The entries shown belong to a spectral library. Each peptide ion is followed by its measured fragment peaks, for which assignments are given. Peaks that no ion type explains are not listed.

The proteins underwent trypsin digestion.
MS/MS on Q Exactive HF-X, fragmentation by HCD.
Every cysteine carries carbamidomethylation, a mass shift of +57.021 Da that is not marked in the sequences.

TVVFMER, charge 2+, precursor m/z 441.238
102.057 5 imm. E
104.055 40 imm. M
120.083 62 imm. F
173.131 100 a2+
175.121 21 y1+
201.126 39 b2+
435.207 10 y3+
582.277 31 y4+
663.341 7 y5-H2O+
681.348 70 y5+
Match confidence: almost certain, 98%

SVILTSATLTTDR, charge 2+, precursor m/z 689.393
159.115 32 a2+
175.122 50 y1+
187.110 100 b2+
300.196 63 b3+
706.383 26 y6+
777.422 20 y7+
864.453 47 y8+
965.509 83 y9+
1078.588 40 y10+
Match confidence: almost certain, 99%

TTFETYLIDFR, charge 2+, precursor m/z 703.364
120.083 100 imm. F
136.078 8 imm. Y
158.094 4 y1-NH3+
175.110 27 a2+
175.123 9 y1+
185.095 18 b2-H2O+
201.126 6 internal ID-CO
203.105 27 b2+
221.131 8 internal TF-CO
229.122 9 internal ID
249.127 20 internal TF
277.122 22 internal FE
322.192 74 y2+
332.166 20 b3-H2O+
360.158 7 internal TFE-H2O
378.169 11 internal TFE
437.221 17 y3+
479.219 5 b4+
550.306 17 y4+
593.312 26 y9-H2O++
663.392 29 y5+
826.457 34 y6+
927.506 53 y7+
1038.540 6 y8-H2O+
1056.550 33 y8+
1203.620 33 y9+
Match confidence: almost certain, 99%